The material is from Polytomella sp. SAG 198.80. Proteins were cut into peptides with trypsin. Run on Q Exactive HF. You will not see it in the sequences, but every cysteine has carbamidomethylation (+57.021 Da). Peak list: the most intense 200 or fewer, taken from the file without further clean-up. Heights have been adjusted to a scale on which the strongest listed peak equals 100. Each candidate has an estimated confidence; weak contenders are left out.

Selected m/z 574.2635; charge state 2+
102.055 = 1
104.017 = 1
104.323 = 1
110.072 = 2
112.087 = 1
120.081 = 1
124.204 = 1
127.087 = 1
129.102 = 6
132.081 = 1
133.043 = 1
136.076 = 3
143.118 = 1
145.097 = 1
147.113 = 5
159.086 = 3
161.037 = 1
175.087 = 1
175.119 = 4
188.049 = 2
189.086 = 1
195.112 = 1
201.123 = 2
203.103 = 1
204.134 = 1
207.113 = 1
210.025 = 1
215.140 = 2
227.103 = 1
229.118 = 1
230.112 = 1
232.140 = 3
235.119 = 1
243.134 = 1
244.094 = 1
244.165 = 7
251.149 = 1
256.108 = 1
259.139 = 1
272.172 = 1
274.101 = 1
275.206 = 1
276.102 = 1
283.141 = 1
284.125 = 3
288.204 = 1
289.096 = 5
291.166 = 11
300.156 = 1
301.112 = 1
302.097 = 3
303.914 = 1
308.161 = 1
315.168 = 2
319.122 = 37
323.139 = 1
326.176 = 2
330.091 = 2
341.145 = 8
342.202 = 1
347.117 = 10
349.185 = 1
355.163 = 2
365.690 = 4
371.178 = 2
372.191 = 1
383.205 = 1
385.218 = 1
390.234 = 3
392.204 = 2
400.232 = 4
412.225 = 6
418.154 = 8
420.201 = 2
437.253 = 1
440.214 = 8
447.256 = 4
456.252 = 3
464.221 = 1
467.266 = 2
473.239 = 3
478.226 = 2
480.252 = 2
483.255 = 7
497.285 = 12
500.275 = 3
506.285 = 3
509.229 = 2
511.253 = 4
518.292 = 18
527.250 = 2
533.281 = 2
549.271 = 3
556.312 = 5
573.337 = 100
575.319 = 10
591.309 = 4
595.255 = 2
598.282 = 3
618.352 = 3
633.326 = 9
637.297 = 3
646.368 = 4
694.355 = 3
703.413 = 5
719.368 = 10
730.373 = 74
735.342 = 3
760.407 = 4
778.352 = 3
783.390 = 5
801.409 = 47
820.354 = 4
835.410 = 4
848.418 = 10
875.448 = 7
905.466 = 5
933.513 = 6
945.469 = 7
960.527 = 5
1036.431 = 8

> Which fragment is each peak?
129.102 = y1-H2O, 133.043 = a1, 147.113 = y1, 204.134 = y2, 244.094 = DAG internal, 284.125 = APD internal, 291.166 = y3, 308.161 = y7-H2O 2+, 315.168 = AGVS internal, 319.122 = a2, 341.145 = PDAG internal, 347.117 = b2, 355.163 = APDA internal, 365.690 = y8 2+, 390.234 = y4, 392.204 = y9-H2O 2+, 418.154 = b3, 440.214 = PDAGV internal, 447.256 = y5, 518.292 = y6, 633.326 = y7, 730.373 = y8, 801.409 = y9

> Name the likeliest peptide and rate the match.
CWAPDAGVSGK, 0.99

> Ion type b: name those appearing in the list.
b2 and b3.

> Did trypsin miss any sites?
No missed sites.